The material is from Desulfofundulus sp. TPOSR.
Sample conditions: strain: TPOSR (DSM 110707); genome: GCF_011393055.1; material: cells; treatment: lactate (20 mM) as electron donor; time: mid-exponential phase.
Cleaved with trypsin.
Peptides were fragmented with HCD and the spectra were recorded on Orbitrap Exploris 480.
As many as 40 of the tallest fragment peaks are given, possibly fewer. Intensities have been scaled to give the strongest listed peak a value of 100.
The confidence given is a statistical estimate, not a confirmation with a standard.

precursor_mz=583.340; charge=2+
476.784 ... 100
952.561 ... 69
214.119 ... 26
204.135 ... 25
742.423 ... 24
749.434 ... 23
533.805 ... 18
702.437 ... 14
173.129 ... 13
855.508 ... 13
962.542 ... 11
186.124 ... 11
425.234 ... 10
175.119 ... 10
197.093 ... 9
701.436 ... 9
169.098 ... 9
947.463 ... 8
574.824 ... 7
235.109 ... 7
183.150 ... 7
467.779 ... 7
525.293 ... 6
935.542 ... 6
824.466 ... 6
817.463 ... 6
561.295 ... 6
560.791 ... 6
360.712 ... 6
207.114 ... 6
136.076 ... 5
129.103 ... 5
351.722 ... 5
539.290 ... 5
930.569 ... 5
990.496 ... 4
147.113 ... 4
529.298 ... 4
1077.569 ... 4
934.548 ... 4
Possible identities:
1) VNPLGRPLDGK | 99%
Formula: C51H88N16O15
Theoretical neutral mass: 1164.6615 Da
Share of listed intensity explained: 67%
Bonds covered: 7 of 10
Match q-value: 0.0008
Peptide ends: one end was not made by the enzyme
Order not shown by the fragments: G5-R6, P7-D9
Annotated peaks:
y1+	147.113
y2+	204.135
y5+	529.298
y7+	742.423
y8+	855.508
y9+	952.561
y9++	476.784
y10++	533.805
b2+	214.119
b9+	962.542
y1-H2O+	129.103
y9-H2O+	934.548
y9-NH3+	935.542
y9-H2O++	467.779
y10-NH3++	525.293
b2-NH3+	197.093
a2+	186.124
parent-NH3++	574.824